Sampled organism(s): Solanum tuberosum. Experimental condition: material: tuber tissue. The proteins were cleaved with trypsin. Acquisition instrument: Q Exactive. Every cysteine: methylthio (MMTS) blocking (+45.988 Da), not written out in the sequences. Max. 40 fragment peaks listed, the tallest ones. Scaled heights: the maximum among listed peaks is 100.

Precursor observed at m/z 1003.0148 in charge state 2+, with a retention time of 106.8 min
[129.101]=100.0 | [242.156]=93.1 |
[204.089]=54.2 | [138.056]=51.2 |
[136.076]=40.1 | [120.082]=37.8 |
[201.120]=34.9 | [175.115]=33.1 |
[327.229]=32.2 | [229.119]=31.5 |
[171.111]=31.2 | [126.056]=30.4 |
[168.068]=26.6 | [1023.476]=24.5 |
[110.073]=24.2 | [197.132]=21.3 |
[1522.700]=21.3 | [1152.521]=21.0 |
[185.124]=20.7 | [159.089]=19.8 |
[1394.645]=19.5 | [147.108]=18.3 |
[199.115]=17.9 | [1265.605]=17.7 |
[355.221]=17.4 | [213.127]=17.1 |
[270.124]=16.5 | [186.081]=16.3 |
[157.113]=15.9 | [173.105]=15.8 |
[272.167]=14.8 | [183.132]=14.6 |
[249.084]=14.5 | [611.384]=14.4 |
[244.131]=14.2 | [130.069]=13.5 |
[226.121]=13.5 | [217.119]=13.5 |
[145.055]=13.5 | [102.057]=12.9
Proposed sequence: LGALKQELESFEENIER (0.90)
Theoretical neutral mass: 2004.0164 Da | Cleavages seen: 6 of 16 | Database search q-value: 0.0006 | Measured neutral mass: 2004.015 Da | Order not fixed by the main ion series: L1-G2, A3-K5, S10-R17
Fragment assignments:
120.082 imm F
171.111 b2
611.384 b6
1023.476 y8
1152.521 y9
1265.605 y10
1394.645 y11
1522.700 y12